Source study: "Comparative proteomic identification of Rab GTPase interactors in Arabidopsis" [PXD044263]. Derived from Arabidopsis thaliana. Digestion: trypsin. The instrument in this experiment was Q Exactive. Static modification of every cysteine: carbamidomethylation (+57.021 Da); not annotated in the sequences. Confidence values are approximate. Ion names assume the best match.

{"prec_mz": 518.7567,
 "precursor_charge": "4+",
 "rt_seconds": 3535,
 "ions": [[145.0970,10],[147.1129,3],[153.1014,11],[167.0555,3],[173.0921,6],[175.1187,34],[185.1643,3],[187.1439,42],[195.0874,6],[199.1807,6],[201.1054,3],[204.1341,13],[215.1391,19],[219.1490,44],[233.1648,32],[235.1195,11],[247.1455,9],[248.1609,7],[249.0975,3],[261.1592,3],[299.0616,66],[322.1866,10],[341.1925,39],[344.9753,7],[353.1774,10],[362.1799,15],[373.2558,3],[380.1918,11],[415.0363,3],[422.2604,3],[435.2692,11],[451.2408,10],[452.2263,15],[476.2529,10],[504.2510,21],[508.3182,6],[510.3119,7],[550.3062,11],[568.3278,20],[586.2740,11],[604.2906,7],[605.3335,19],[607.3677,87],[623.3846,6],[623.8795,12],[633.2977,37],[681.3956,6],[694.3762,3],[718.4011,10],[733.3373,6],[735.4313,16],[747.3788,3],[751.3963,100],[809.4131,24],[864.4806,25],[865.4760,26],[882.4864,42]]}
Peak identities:
mz,ion
147.1129,y1 +K
204.1341,y2 +G
341.1925,y3 +H
568.3278,y5 +VQ
681.3956,y6 +L
882.4864,y8 +SN
247.1455,b2 +VF
451.2408,y4-H2O
452.2263,y4-NH3
864.4806,y8-H2O
219.1490,a2
Interpretation: VFLDCMHTSVSNLVQHGK (prob. 90%)
Modifications: only the fixed ones; Precursor mass error: -0.1 ppm; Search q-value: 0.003
Apparently also in the isolation window: EIHHSFPMTLFQPHVVR (4+, m/z 519.52): y1 175.1187, y3 373.2558, b3 380.1918, y4 510.3119, y5 607.3677, y6 735.4313